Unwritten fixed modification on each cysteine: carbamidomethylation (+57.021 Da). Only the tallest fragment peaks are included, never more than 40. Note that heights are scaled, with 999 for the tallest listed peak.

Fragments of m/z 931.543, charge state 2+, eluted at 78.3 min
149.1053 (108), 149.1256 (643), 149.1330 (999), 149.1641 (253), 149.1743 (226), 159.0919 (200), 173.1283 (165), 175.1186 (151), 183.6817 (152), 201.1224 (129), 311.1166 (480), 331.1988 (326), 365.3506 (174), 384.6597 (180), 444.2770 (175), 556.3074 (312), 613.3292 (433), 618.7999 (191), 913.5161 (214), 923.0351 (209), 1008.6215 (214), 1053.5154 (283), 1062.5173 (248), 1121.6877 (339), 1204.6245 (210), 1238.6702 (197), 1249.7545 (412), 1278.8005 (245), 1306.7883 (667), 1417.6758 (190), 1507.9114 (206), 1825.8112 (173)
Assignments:
173.1283 → a2
201.1224 → b2
556.3074 → y6
613.3292 → y7
923.0351 → precursor-NH3++
1008.6215 → b9
1121.6877 → b10
1249.7545 → b11
1306.7883 → b12
Interpretation: TVLQRPLSLIQGPPGTGK
Probability correct: 90%
Modified residues: none | Monoisotopic mass: 1861.0785 Da | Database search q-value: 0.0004 | Protein's organism: Homo sapiens

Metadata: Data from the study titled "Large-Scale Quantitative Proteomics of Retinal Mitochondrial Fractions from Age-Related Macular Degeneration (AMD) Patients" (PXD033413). Source organism: Homo sapiens. The sample: material: retinal pigment epithelium, organelle-enriched fraction; clinical group: early AMD (Minnesota Grading System stage 2). Enzyme used for proteolysis: trypsin. Instrument used: Orbitrap Fusion Lumos.